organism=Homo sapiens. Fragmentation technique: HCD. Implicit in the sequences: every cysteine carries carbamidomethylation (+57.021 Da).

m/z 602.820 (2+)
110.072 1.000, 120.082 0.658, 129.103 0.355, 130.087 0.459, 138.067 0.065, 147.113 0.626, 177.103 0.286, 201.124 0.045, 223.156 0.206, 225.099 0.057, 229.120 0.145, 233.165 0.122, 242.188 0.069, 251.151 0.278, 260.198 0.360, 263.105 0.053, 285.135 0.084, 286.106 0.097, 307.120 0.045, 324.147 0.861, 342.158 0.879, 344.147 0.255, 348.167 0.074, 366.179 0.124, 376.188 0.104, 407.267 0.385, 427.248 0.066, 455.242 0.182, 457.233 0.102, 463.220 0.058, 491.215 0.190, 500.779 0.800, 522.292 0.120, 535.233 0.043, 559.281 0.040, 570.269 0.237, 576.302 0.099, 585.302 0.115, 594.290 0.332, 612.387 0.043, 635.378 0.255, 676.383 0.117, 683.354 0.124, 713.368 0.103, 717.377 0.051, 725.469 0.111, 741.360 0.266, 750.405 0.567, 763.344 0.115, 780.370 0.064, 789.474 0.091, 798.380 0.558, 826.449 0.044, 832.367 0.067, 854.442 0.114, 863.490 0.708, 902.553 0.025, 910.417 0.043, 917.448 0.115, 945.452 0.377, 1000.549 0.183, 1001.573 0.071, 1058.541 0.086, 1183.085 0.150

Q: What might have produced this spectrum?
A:
- GFHLDLDFLK [probable]

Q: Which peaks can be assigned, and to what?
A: [(110.072, "immonium H"), (120.082, "immonium F"), (129.103, "y1-H2O"), (130.087, "y1-NH3"), (147.113, "y1"), (177.103, "a2"), (201.124, "int. LD-CO"), (223.156, "int. HL-CO"), (229.120, "int. LD"), (242.188, "y2-H2O"), (251.151, "int. HL"), (260.198, "y2"), (263.105, "int. DF"), (285.135, "int. FH"), (324.147, "b3-H2O"), (342.158, "b3"), (344.147, "int. DLD"), (366.179, "int. HLD"), (376.188, "int. LDF"), (407.267, "y3"), (427.248, "a4"), (455.242, "b4"), (457.233, "int. LDLD"), (491.215, "int. DLDF"), (500.779, "y8 2+"), (522.292, "y4"), (570.269, "b5"), (635.378, "y5"), (683.354, "b6"), (750.405, "y6"), (780.370, "b7-H2O"), (798.380, "b7"), (863.490, "y7"), (945.452, "b8"), (1000.549, "y8"), (1058.541, "b9")]

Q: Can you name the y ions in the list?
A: y1, y2, y3, y4, y5, y6, y7 and y8.

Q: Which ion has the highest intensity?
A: At m/z 110.072 the ion is immonium H, which denotes the immonium ion of histidine.

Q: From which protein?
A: KN motif and ankyrin repeat domain-containing protein 3 (KANK3, Q6NY19), residues 41 to 50; it is shared, with other genes numbering 1.

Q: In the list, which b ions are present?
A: b3, b4, b5, b6, b7, b8 and b9.